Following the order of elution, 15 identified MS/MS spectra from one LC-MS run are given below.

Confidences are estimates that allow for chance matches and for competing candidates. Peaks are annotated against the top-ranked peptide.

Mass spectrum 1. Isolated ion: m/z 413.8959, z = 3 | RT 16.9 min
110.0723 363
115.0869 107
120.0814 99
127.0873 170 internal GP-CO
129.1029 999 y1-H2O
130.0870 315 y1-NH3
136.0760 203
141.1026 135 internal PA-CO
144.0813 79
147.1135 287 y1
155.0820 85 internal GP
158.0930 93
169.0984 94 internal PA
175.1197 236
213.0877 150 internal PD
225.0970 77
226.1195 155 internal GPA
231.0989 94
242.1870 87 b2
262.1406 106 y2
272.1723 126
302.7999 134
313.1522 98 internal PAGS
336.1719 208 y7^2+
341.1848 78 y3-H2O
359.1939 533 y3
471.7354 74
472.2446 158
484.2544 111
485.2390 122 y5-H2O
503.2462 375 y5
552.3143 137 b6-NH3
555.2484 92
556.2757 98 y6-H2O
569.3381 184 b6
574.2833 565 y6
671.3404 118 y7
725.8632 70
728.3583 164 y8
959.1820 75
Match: LKAAQGPAGSPDK - high, 99%
Cleavages seen: 8 of 12
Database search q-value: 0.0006

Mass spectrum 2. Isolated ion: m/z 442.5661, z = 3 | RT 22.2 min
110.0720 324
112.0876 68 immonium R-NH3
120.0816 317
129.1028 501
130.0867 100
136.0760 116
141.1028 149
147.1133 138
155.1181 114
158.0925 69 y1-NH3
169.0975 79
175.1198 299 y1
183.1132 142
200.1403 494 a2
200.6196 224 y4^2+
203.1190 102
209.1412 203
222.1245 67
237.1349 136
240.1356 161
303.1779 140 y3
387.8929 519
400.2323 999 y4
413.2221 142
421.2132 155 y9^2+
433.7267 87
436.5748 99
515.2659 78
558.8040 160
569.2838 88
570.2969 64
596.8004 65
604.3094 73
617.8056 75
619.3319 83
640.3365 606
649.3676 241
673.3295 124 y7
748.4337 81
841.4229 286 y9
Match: NIEKPAGTDPAGR - high, 99%
Cleavages seen: 5 of 12
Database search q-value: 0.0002
Protein's organism: Rattus norvegicus

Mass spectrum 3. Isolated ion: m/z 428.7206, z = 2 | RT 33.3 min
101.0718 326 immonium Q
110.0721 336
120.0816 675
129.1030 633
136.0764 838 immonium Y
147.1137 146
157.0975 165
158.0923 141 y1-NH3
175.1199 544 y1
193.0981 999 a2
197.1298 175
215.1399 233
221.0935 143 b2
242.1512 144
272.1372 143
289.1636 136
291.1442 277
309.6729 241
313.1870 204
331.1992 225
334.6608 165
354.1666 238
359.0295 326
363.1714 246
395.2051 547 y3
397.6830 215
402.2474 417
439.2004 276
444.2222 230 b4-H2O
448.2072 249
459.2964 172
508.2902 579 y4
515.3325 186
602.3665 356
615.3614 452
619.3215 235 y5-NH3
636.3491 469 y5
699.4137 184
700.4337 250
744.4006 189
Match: GYQIGYR - high, 98%
Cleavages seen: 4 of 6
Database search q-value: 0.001

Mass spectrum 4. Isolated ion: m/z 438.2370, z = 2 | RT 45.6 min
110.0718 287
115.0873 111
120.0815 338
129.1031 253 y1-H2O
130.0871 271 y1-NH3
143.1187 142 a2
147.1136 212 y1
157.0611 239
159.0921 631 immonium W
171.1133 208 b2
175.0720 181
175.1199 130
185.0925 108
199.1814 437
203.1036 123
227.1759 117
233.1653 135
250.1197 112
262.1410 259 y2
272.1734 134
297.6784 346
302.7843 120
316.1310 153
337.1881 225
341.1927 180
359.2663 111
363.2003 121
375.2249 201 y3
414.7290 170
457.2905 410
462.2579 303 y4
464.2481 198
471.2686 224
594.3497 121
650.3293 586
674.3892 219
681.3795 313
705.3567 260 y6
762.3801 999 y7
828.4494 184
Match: LGGWSLDK - high, 99%
Cleavages seen: 6 of 7
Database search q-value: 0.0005

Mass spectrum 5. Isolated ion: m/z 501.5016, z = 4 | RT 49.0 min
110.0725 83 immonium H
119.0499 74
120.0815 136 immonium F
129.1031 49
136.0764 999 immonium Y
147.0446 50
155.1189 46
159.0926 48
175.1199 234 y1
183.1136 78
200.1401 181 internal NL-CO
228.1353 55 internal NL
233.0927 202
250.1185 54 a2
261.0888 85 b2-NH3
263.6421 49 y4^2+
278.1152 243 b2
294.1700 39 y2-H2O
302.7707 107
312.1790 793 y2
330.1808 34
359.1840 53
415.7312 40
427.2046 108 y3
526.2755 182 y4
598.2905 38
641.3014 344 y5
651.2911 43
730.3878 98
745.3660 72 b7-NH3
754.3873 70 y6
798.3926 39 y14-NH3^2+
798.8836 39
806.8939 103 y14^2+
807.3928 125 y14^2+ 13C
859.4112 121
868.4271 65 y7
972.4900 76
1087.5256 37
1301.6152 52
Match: YNLGGTREPFNIDVDHR - high, 99%
Cleavages seen: 9 of 16
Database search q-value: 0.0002

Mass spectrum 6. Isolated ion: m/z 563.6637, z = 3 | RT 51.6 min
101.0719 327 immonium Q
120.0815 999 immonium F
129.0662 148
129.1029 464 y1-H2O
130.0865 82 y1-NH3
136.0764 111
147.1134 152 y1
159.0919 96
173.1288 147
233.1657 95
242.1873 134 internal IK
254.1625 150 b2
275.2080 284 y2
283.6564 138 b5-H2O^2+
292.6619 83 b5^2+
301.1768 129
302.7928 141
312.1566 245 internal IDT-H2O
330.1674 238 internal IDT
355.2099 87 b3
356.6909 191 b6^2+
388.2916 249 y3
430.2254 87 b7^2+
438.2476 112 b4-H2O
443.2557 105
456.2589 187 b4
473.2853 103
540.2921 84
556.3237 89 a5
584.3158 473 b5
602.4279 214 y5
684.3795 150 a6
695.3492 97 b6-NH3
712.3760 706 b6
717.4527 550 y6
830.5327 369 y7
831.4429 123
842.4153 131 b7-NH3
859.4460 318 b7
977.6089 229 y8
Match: RPTTQQFIDTIIKK - high, 99%
Cleavages seen: 11 of 13
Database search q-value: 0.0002

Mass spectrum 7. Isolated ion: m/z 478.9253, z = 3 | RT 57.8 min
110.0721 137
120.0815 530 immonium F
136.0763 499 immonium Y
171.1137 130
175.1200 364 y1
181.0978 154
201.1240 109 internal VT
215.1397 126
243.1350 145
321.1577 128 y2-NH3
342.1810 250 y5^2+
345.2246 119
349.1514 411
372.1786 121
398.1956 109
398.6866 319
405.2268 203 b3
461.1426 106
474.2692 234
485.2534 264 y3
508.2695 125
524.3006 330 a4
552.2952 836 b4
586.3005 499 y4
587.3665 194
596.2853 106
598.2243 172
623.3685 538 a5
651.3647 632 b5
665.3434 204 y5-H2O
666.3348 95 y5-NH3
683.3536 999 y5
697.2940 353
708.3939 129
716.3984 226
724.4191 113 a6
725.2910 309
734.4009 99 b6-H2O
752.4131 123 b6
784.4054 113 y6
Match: RFTFVTPTFYR - high, 99%
Cleavages seen: 7 of 10
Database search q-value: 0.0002

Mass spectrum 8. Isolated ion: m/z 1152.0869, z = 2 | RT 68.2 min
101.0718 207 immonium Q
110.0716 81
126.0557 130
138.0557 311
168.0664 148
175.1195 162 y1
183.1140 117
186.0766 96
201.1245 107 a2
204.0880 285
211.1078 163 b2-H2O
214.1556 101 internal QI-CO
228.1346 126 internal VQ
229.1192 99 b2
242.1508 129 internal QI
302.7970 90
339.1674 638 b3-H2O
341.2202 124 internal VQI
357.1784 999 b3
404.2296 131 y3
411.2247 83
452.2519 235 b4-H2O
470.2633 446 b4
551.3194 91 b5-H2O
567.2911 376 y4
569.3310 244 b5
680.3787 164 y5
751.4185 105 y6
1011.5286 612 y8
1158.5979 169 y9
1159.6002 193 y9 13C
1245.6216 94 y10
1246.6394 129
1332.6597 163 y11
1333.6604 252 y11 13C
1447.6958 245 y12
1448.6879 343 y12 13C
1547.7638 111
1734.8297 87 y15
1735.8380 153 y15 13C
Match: EVQIVSTVDSSFPYAIYTQR - high, 99%
Cleavages seen: 14 of 19
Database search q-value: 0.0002

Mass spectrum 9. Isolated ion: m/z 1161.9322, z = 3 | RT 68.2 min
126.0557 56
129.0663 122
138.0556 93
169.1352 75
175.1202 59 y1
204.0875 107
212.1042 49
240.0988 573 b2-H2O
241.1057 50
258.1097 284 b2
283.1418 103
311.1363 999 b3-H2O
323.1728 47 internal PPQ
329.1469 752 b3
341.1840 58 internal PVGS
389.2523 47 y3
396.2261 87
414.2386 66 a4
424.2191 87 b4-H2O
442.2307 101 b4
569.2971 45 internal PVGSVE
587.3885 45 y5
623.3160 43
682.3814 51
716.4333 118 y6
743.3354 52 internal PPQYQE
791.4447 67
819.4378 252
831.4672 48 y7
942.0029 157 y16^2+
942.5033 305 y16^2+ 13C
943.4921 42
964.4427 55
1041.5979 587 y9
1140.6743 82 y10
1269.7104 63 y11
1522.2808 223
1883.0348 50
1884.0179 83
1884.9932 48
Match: EQALPVGSVELHPEDPPQYQEVPLDEVVTLR - fairly high, 90%
Cleavages seen: 12 of 30
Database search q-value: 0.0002

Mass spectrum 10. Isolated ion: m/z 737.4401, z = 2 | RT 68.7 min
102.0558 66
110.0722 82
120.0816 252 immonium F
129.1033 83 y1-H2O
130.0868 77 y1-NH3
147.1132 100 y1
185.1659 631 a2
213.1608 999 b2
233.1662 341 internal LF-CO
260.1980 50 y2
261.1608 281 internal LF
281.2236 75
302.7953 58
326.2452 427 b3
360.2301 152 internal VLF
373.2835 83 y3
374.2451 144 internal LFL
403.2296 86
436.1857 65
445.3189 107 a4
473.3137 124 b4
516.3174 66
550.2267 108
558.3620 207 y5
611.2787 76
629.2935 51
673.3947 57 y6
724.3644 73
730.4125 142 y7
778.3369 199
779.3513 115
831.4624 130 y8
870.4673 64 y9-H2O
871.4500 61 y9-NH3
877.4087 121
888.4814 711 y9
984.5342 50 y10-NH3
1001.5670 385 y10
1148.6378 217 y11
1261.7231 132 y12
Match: IVLFLGTGDGQLLK - high, 99%
Cleavages seen: 11 of 13
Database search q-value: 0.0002

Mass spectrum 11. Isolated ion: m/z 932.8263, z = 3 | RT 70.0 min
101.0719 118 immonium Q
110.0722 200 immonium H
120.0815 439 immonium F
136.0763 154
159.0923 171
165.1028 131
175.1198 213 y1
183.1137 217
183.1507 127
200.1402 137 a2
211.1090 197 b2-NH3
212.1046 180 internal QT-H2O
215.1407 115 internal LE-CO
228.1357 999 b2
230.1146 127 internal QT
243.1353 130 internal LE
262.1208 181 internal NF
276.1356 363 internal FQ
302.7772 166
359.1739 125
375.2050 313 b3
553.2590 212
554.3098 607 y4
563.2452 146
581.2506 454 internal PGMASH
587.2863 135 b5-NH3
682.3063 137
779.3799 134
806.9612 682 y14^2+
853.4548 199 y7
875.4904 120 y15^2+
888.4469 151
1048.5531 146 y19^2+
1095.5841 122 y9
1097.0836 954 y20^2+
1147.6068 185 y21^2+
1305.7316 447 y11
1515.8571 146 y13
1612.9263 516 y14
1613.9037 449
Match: LNFQTPGMASHPPIPILELADHIER - high, 99%
Cleavages seen: 13 of 24
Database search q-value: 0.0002

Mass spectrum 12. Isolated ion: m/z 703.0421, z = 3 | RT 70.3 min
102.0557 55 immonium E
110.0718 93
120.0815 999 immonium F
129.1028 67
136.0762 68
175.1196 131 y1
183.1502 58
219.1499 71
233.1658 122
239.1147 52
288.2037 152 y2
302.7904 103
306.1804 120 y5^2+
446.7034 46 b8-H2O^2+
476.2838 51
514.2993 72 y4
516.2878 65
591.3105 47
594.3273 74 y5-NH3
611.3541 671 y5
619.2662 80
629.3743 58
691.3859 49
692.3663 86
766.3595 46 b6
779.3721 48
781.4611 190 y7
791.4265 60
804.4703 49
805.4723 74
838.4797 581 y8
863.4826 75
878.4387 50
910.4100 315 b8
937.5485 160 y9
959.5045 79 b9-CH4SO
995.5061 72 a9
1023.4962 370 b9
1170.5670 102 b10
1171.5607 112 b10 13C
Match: RDM[Oxidation]TVFSGLFVGGLPPELR - high, 99%
Cleavages seen: 10 of 18
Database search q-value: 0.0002

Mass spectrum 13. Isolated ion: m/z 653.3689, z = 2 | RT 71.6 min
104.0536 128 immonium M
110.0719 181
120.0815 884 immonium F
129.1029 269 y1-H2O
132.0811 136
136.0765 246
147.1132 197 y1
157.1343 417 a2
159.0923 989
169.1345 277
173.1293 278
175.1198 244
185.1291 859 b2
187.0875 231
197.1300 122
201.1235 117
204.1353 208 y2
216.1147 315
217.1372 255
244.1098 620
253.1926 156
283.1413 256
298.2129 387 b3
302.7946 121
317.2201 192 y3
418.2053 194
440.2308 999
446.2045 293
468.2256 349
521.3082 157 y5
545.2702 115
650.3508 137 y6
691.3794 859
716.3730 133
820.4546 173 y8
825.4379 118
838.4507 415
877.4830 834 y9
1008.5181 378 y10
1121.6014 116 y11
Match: LALMGGLEGFLGK - high, 99%
Cleavages seen: 9 of 12
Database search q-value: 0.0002

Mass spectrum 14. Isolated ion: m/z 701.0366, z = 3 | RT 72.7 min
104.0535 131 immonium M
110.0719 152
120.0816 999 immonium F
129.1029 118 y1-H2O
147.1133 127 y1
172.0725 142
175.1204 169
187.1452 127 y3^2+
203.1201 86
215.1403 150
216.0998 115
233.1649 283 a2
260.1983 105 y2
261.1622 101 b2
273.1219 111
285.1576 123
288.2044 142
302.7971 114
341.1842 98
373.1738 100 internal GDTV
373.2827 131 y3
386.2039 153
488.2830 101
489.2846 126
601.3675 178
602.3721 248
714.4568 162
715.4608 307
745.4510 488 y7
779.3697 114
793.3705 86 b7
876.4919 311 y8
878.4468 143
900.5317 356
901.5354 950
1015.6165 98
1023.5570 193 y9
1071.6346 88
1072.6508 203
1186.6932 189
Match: FLSQTESITAFMGDTVLLK - fairly high, 90%
Cleavages seen: 8 of 18
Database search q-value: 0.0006
Probable second peptide in the scan: LTNGIWILAELR/2 at m/z 699.91, with y1 175.1204, b2 215.1403, y2 288.2044, b4 386.2039, y4 488.2830, y5 601.3675, y6 714.4568, y7 900.5317

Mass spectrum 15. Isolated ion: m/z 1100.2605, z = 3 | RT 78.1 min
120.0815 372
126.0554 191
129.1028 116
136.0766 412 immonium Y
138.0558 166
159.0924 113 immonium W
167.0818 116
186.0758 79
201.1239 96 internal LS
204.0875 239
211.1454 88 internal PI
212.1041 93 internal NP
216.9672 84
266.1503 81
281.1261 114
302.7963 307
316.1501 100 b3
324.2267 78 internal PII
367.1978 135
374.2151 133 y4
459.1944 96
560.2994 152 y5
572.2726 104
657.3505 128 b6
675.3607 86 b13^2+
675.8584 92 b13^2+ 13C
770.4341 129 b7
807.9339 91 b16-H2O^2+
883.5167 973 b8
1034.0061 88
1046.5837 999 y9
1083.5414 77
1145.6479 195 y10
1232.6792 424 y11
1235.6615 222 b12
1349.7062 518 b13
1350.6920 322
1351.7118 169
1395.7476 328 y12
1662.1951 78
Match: TDVVELLLSHGANPSVTGLYSVYPIIWAAGR - fairly high, 90%
Cleavages seen: 12 of 30
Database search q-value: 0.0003

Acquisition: Organisms in this study: Mus musculus and Rattus norvegicus. Cleaved with trypsin. Fragmentation was carried out by HCD.